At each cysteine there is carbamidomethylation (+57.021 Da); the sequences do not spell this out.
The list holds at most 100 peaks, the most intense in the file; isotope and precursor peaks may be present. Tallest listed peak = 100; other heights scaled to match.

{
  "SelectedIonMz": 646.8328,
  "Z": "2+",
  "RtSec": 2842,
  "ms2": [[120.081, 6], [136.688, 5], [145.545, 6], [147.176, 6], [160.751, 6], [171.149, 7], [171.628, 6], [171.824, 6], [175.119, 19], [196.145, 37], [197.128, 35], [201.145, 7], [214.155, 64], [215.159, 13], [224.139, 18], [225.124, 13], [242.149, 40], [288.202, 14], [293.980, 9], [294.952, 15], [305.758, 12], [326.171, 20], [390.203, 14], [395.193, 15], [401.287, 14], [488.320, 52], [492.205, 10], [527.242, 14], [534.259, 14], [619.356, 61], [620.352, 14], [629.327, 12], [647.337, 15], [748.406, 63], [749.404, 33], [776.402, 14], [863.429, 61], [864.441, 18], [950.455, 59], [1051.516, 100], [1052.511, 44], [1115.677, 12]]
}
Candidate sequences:
- QLTSDEMSLLR, 0.99
PTMs: none; Chemical formula: C53H93N15O20S; Error: +5.3 ppm; Matched intensity: 70%; Backbone bonds with an ion: 9 of 10; From protein: Conserved oligomeric Golgi complex subunit 6 (COG6, Q9Y2V7); Organism: Homo sapiens; Measured neutral mass: 1291.651 Da
Labelled peaks: 175.119 [y1], 288.202 [y2], 401.287 [y3], 488.320 [y4], 619.356 [y5], 748.406 [y6], 863.429 [y7], 950.455 [y8], 1051.516 [y9], 242.149 [b2], 224.139 [b2-H2O], 225.124 [b2-NH3], 326.171 [b3-NH3], 527.242 [b5-H2O], 214.155 [a2], 215.159 [a2 iso1], 749.404 [y6 iso1], 1052.511 [y9 iso1]

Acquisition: The biological source of the sample is Homo sapiens. MS2 fragmentation method: HCD.